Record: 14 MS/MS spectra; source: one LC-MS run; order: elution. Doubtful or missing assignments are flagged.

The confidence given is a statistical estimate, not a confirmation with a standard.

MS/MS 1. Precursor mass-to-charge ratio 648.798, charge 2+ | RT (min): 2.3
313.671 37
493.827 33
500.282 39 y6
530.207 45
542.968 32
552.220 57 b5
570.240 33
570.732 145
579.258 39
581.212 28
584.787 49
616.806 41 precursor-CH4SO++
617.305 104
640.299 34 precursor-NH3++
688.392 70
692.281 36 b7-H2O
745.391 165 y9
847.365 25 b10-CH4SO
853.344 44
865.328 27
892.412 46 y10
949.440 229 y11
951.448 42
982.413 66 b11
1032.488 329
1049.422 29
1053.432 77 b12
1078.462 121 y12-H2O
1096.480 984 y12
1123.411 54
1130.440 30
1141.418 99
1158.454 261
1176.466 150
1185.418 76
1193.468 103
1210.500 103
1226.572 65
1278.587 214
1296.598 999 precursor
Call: TVM[Oxidation]GM[Oxidation]GTSGGAAPK (99%)
Calculated monoisotopic mass: 1295.5850 Da | Observed mass: 1295.581 Da

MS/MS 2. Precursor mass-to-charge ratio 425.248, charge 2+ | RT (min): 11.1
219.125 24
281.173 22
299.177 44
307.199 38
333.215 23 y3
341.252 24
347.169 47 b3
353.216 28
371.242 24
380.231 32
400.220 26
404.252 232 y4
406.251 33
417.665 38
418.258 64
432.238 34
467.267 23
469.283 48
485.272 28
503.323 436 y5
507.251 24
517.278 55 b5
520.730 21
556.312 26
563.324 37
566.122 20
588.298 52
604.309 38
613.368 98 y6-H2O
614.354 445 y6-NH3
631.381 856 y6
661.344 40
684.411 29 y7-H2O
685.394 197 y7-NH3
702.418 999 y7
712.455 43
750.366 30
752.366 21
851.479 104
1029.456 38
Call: FAQVAVSK (99%)
Calculated monoisotopic mass: 848.4756 Da | Observed mass: 848.481 Da

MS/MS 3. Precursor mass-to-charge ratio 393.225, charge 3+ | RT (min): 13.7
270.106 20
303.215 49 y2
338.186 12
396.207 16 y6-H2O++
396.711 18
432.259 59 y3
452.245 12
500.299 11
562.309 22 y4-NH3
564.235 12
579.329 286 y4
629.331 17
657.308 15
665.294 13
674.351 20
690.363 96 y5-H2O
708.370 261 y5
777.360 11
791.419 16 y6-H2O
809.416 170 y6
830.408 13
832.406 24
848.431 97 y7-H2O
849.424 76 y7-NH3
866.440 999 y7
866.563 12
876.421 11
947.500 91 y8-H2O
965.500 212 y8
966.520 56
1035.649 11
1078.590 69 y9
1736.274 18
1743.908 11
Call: VIVGTEFEKR (99%)
Calculated monoisotopic mass: 1176.6503 Da | Observed mass: 1176.653 Da

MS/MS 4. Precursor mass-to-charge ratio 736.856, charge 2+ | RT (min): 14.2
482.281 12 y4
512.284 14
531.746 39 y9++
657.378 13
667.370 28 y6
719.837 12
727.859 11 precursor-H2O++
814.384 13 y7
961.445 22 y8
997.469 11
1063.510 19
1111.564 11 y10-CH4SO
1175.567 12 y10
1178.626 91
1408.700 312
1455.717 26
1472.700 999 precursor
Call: [Gln->pyro-Glu]-QSVITM[Oxidation]M[Oxidation]GQHAVR (90%)
Calculated monoisotopic mass: 1471.6912 Da | Observed mass: 1471.697 Da

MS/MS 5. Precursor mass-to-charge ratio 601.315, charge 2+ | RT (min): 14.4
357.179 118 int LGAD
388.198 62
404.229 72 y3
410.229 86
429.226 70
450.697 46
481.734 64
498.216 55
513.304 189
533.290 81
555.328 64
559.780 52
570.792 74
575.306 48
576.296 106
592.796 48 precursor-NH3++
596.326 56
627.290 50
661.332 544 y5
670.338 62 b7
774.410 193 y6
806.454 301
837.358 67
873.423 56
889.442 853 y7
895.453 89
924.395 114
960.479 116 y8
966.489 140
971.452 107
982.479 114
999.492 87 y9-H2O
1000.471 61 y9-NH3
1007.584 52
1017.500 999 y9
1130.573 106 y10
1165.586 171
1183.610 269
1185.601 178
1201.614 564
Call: ALGADLEQTQR (99%)
Calculated monoisotopic mass: 1200.6099 Da | Observed mass: 1200.615 Da

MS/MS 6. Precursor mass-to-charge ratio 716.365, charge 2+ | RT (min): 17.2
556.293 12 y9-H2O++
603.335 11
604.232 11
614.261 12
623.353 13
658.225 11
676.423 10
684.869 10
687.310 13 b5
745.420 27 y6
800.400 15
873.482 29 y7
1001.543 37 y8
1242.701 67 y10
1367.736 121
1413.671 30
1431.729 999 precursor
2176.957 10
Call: [Acetyl]-M[Oxidation]LQQQVDEVKR (90%)
Calculated monoisotopic mass: 1430.7188 Da | Observed mass: 1430.715 Da

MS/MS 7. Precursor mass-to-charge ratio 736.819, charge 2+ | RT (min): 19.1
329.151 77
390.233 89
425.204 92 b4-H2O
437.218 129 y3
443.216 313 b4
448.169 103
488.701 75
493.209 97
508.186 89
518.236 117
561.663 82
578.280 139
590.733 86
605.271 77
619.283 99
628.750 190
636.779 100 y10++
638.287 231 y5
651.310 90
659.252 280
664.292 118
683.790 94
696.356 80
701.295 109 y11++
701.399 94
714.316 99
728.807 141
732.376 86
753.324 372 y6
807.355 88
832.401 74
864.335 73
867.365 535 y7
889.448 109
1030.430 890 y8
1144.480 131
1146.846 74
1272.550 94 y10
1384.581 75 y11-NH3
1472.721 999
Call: AEELYNDNSFDR (99%)
Calculated monoisotopic mass: 1471.6216 Da | Observed mass: 1471.623 Da

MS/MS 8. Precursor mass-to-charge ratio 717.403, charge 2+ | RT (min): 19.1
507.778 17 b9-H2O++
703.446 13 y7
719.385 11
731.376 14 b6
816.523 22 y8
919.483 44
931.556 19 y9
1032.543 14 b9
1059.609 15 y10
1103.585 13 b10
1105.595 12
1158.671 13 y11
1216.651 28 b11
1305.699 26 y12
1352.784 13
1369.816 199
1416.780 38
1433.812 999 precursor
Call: KM[Oxidation]VQDLSTIAIAK (90%)
Calculated monoisotopic mass: 1432.7960 Da | Observed mass: 1432.791 Da

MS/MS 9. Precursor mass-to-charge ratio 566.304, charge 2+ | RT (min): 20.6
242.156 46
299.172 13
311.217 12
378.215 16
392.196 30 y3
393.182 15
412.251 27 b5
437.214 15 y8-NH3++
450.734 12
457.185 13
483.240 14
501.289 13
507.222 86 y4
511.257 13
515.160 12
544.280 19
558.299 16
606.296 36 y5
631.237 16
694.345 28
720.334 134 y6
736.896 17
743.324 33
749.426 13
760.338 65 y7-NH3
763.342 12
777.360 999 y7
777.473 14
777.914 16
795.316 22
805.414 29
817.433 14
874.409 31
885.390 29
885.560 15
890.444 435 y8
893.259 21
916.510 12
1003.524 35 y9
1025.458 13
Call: GALIGNVDNMK (90%)
Calculated monoisotopic mass: 1130.5754 Da | Observed mass: 1130.593 Da

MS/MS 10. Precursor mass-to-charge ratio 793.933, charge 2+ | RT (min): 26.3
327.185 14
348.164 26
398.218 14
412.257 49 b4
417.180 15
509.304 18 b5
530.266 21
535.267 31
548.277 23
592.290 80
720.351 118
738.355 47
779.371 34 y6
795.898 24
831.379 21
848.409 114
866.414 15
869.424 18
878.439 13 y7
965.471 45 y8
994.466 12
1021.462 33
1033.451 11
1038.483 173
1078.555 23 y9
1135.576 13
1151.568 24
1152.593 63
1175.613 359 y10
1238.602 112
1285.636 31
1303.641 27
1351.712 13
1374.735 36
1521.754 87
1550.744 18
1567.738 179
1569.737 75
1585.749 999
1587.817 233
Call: LVAQPLSVDQTPYR (90%)
Calculated monoisotopic mass: 1585.8464 Da | Observed mass: 1585.851 Da

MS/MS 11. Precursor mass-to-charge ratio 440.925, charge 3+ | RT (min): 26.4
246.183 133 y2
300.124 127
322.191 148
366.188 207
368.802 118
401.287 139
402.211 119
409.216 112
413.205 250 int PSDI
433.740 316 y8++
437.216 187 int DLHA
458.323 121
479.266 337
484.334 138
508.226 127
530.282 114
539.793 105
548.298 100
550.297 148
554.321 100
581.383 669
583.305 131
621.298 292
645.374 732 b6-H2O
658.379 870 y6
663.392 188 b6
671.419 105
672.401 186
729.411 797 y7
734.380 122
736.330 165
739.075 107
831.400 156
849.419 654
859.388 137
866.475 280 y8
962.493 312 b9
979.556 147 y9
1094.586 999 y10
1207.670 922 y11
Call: IIDLHAPSDIVK (99%)
Calculated monoisotopic mass: 1319.7449 Da | Observed mass: 1319.753 Da

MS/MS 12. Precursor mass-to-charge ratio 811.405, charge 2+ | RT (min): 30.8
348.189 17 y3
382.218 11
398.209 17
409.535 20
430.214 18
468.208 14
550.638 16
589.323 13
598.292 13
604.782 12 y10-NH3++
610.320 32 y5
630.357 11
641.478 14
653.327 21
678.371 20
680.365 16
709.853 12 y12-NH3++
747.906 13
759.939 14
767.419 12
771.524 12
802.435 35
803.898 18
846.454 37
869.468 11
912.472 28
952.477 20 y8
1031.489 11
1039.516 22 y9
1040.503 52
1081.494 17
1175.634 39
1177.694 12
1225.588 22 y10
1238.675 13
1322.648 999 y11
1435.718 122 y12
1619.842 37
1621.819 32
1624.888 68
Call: GEIPWSDNLYVNSK (99%)
Calculated monoisotopic mass: 1620.7784 Da | Observed mass: 1620.795 Da

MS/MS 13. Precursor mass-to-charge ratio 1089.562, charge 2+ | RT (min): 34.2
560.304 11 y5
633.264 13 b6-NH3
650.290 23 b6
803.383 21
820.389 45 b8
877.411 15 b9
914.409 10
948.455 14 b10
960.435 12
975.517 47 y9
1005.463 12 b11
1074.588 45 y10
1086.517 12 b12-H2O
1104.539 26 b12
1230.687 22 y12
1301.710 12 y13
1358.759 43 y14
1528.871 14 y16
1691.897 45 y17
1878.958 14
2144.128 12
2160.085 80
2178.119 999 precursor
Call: ANDSVYGLGAGVVTSNLDNAIK (45%) or ANDSVYGLGAGVVTSNIDNAIK (45%)
Leucine and isoleucine cannot be told apart here.
Observed mass: 2177.109 Da

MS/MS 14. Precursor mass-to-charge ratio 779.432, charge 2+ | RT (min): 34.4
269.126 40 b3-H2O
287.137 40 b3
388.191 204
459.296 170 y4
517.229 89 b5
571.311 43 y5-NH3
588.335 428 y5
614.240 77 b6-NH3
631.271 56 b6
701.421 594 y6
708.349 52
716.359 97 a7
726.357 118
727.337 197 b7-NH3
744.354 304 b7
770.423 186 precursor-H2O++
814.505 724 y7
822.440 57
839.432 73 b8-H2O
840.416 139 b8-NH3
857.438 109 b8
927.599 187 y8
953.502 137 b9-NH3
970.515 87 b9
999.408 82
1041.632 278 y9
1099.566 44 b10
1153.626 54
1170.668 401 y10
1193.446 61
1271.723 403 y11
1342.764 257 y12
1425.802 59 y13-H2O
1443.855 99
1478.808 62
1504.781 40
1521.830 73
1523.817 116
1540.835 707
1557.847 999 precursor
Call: NTATENLLIEALQK (99%)
Calculated monoisotopic mass: 1556.8410 Da | Observed mass: 1556.849 Da

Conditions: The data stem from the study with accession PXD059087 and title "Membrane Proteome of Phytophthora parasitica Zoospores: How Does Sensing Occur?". Organism: Phytophthora nicotianae. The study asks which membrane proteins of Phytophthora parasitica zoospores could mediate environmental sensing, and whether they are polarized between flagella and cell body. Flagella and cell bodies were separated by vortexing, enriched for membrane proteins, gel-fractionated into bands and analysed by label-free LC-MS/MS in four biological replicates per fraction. Recorded for this sample: material: zoospore flagella membrane fraction; time: zoospore stage; medium: V8 liquid medium, then 2% water agar for 7 days, zoospores released in water; extract: membrane-enriched (Mem-PER), SDS-PAGE gel band in-gel tryptic digest. Enzyme used for proteolysis: trypsin. Acquisition was done on timsTOF Pro.